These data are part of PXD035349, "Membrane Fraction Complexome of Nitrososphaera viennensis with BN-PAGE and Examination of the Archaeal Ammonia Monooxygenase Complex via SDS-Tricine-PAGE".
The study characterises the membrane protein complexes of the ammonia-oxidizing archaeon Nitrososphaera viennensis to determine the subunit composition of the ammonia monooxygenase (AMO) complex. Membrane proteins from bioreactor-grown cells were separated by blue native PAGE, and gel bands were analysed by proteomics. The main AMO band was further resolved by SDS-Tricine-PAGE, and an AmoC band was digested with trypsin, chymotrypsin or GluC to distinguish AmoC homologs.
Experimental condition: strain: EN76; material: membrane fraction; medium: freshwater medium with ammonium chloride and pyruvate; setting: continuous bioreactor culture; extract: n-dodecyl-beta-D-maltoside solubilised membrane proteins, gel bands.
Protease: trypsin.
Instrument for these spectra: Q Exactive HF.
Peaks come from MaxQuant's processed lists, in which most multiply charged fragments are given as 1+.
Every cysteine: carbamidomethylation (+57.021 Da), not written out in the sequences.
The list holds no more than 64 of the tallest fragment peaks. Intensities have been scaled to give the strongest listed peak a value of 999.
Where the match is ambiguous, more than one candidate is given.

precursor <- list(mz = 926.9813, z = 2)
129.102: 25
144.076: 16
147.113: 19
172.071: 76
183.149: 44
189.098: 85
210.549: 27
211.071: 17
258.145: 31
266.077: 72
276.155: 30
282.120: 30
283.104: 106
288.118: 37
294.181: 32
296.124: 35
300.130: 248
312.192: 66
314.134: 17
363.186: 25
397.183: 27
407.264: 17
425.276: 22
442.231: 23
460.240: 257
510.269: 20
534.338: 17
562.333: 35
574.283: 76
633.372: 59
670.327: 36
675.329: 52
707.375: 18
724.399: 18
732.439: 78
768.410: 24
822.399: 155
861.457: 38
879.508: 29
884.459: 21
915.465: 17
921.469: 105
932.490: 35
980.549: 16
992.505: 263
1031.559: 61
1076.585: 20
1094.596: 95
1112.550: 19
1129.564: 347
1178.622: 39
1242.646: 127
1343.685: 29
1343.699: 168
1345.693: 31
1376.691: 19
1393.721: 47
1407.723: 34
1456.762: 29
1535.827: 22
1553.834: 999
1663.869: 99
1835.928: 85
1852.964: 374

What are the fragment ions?
147.113 = y1; 276.155 = y2; 363.186 = y3; 460.240 = y4; 574.283 = y5; 675.329 = y6; 822.399 = y7; 921.469 = y8; 992.505 = y9; 1129.564 = y10; 1242.646 = y11; 1343.699 = y12; 1553.834 = y14; 172.071 = b2; 300.130 = b3; 397.183 = b4; 510.269 = b5; 724.399 = b7; 861.457 = b8; 932.490 = b9; 1031.559 = b10; 1178.622 = b11; 1393.721 = b13; 129.102 = y1-18; 258.145 = y2-18; 442.231 = y4-18; 1535.827 = y14-18; 768.410 = y14-18^2; 1663.869 = y15-18; 282.120 = b3-18; 283.104 = b3-17; 707.375 = b7-17; 915.465 = b9-17; 1376.691 = b13-17; 144.076 = a2; 1852.964 = prec; 294.181 = int PIT-18; 296.124 = int PSE-18; 312.192 = int PIT; 314.134 = int PSE; 425.276 = int PITL; 562.333 = int PITLH; 633.372 = int PITLHA

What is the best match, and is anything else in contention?
NGQPITLHAVFTNPSEK
Confidence: 99%

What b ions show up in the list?
b2, b3, b4, b5, b7, b8, b9, b10, b11 and b13.

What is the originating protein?
Uncharacterized protein (NVIE_003100, A0A060HCP5), residues 92 to 108.